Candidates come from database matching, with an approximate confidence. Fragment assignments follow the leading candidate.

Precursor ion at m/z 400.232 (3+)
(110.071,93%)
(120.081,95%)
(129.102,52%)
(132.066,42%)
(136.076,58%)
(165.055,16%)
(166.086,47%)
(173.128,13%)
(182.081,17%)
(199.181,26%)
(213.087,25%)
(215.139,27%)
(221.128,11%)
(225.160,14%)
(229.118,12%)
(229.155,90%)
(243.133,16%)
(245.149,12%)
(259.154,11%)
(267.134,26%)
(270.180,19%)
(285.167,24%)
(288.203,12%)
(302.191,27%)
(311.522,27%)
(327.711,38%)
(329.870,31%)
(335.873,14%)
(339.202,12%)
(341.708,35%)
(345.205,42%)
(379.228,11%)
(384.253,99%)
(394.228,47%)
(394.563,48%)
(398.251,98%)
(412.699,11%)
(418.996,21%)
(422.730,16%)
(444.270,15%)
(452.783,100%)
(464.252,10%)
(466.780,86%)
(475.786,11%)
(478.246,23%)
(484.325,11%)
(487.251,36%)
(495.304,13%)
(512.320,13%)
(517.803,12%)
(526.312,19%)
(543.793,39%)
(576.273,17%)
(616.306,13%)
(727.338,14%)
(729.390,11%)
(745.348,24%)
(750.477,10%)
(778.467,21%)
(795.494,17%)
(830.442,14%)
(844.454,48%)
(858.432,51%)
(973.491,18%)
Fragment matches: immonium H 110.071; immonium F 120.081; y_1 166.086; y_2 267.134; b_2 285.167; b_5++ 341.708; p-H2O+++ 394.228; p-H2O+++ isotope 394.563; b_6++ 398.251; b_7++ 466.780; QRQL internal 526.312; b_6-NH3 778.467; b_6 795.494
Potential peptides:
1. RQRQLIHTF	0.99
PTMs: none
Molecular formula: C53H87N19O13
Calculated monoisotopic mass: 1197.6731 Da
Explained intensity: 33%
Bonds covered: 5 of 8
From protein: DmX-like protein 2 (DMXL2, Q8TDJ6)
Protein positions: 2930-2938
Species: Homo sapiens
Neutral mass: 1197.674 Da
Order not shown by the fragments: R1-Q2, R3-L5

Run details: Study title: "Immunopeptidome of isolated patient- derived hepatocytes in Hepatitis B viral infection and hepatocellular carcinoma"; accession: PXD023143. Organism(s): Homo sapiens. Sample details: extract: HLA-I bound peptides (immunoprecipitation). There was no protease digestion in this experiment. Fragmentation by HCD; spectra measured on Orbitrap Fusion Lumos.